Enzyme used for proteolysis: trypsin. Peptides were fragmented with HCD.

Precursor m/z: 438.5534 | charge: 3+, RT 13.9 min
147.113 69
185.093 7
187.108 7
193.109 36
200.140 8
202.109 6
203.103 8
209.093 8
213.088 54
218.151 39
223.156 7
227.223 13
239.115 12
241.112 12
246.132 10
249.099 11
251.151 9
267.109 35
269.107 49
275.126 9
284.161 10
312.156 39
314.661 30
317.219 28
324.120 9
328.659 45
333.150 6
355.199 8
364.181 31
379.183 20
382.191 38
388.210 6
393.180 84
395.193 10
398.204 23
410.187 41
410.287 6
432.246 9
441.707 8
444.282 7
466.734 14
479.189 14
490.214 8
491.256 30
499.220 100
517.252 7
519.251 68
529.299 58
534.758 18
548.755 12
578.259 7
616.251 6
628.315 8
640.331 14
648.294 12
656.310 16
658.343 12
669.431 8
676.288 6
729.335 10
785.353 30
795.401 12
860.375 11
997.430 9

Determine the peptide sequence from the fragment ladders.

The precursor appears at m/z 438.5534 with charge 3+; its neutral mass is 1312.638 Da.

y fragments, read from the C-terminus, starting with one water and one proton (19.018):
y1 147.113: +128.095 = K
y2 218.151: +71.038 = A
y3 317.219: +99.068 = V
y4 432.246: +115.027 = D
y5 529.299: +97.053 = P
y6 658.343: +129.044 = E
y7 795.401: +137.058 = H
The gap from the last y ion to the whole peptide (MH+) is 518.24, which corresponds to residues left unassigned

Reading from the N-terminal end, the b series starts at a proton (1.007):
b2 269.107: +268.100 = a gap consistent with H + M
b3 382.191: +113.084 = L/I
b4 519.251: +137.060 = H
b5 656.310: +137.059 = H
b6 785.353: +129.043 = E
b8 997.430: +212.077 = a gap consistent with D + P
How far from the last b ion to MH+ minus water? 298.21 = residues left unassigned

Putting the steps together: (268.100 Da)LHHEPDVAK. This is not a full sequence. I and L are not distinguished.

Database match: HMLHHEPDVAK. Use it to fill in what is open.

- HM: calculated 268.099, observed 268.100
The whole peptide comes to 1312.635 Da, against 1312.638 measured.

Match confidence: high
Peak identities: y1 at 147.11; y2 at 218.15; y3 at 317.22; y4 at 432.25; y5 at 529.30; y6 at 658.34; y7 at 795.40; y7²⁺ at 398.20; y8²⁺ at 466.73; b2 at 269.11; b3 at 382.19; b4 at 519.25; b5 at 656.31; b5²⁺ at 328.66; b6 at 785.35; b6²⁺ at 393.18; b7²⁺ at 441.71; b8 at 997.43; b8²⁺ at 499.22; b9²⁺ at 548.76; y2-H2O at 200.14; y6-H2O at 640.33; b3-H2O at 364.18; b8-H2O²⁺ at 490.21; a2 at 241.11; a4 at 491.26; a5 at 628.32; PD-CO internal at 185.09; PD internal at 213.09; LH-CO internal at 223.16; HE-CO internal at 239.12; HE-H2O internal at 249.10; LH internal at 251.15; HE internal at 267.11; HH internal at 275.13; PDV internal at 312.16; LHH internal at 388.21; HEPD internal at 479.19; LHHE internal at 517.25